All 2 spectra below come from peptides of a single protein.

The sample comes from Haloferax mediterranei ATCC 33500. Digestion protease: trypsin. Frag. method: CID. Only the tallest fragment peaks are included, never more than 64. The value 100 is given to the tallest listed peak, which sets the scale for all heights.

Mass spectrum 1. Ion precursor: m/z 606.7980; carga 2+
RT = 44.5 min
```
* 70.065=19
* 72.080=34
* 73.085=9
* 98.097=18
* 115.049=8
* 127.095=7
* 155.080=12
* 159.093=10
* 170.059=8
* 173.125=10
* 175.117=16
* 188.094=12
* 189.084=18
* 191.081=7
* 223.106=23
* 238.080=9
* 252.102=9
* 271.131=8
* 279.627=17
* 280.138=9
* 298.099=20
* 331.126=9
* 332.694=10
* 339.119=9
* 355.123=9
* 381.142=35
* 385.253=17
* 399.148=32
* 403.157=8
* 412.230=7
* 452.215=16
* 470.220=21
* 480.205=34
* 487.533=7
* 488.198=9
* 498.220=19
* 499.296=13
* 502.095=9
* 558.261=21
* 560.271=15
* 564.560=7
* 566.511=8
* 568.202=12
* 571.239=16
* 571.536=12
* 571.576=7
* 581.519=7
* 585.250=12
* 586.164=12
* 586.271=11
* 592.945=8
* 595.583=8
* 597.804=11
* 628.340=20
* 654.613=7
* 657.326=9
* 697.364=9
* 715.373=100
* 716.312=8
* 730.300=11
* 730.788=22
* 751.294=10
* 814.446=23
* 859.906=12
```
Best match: [Gln->pyro-Glu]-QADTVSENPLR, 0.99
Peak assignments:
175.117  y1
385.253  y3
499.296  y4
628.340  y5
715.373  y6
814.446  y7
298.099  b3
399.148  b4
498.220  b5
585.250  b6
697.364  y6-H2O
381.142  b4-H2O
480.205  b5-H2O
155.080  a2
470.220  a5
331.126  int. SEN
70.065  immonium P
72.080  immonium V

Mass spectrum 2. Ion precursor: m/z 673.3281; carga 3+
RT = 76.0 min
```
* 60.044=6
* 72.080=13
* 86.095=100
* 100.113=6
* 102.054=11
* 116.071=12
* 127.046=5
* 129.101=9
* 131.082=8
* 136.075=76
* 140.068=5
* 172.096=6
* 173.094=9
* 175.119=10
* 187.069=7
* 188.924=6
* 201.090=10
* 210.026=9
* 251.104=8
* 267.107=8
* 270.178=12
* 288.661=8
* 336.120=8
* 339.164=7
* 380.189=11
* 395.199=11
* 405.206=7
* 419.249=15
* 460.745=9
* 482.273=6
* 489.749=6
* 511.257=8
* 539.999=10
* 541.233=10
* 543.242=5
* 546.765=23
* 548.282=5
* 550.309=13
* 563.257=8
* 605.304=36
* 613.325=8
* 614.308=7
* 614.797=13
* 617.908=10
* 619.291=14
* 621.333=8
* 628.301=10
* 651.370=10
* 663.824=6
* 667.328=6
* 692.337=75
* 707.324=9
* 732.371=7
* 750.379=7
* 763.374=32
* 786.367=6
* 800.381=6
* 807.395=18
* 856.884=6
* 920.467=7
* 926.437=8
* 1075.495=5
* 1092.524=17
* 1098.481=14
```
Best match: EHIGLAEGLGDYASGEMLR, 0.99
Peak assignments:
175.119  y1
419.249  y3
548.282  y4
605.304  y5
692.337  y6
763.374  y7
926.437  y8
1098.481  y10
267.107  b2
380.189  b3
550.309  b5
621.333  b6
750.379  b7
807.395  b8
920.467  b9
460.745  b9 2+
1092.524  b11
546.765  b11 2+
628.301  b12 2+
663.824  b13 2+
707.324  b14 2+
800.381  b16 2+
541.233  y10-NH3 2+
732.371  b7-H2O
395.199  b8-H2O 2+
619.291  b12-H2O 2+
856.884  b17-H2O 2+
102.054  a1
667.328  precursor-H2O 3+
187.069  int. EG
336.120  int. GDY
60.044  immonium S
86.095  immonium L/I
136.075  immonium Y

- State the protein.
  DNA polymerase III subunit beta (dps, I3R581).

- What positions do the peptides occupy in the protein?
  QADTVSENPLR (10-20), EHIGLAEGLGDYASGEMLR (134-152).

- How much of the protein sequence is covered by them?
  Residues covered: 30; residues in the protein: 181; coverage: 17%.